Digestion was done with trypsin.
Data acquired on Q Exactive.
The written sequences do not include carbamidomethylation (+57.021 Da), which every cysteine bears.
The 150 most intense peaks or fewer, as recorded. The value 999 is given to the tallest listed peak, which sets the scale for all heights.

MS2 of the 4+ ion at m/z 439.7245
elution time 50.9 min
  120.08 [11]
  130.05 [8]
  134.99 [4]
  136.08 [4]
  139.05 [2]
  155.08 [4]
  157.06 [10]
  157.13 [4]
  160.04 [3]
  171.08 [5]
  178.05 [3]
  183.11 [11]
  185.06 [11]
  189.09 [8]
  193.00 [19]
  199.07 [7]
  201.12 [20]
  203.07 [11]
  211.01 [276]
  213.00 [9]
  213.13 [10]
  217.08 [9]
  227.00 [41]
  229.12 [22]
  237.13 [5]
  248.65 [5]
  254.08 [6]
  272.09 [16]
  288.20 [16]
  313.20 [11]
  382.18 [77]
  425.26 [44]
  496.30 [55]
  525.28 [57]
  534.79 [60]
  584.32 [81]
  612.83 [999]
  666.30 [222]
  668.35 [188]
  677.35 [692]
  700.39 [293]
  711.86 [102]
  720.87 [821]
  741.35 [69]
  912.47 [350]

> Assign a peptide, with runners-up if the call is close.
IDSSEGVRPDGFAHIR (0.99)

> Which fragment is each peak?
120.08 F immonium, 185.06 int DS-H2O, 189.09 int SE-CO, 199.07 int SE-H2O, 201.12 a2, 203.07 int DS, 213.13 y3^2+, 217.08 int SE, 229.12 b2, 248.65 y4^2+, 288.20 y2, 313.20 int GVR, 425.26 y3, 496.30 y4, 534.79 y9^2+, 584.32 y10^2+, 612.83 y11^2+, 668.35 y12-H2O^2+, 677.35 y12^2+, 700.39 y6, 711.86 y13-H2O^2+, 720.87 y13^2+, 912.47 y8

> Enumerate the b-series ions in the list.
b2.

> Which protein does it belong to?
Collagen alpha-3(VI) chain (COL6A3, P12111), residues 1441 to 1456.

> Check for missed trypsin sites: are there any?
Count: 0.

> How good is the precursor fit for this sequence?
The calculated m/z is 439.7248, so the error is -0.6 ppm.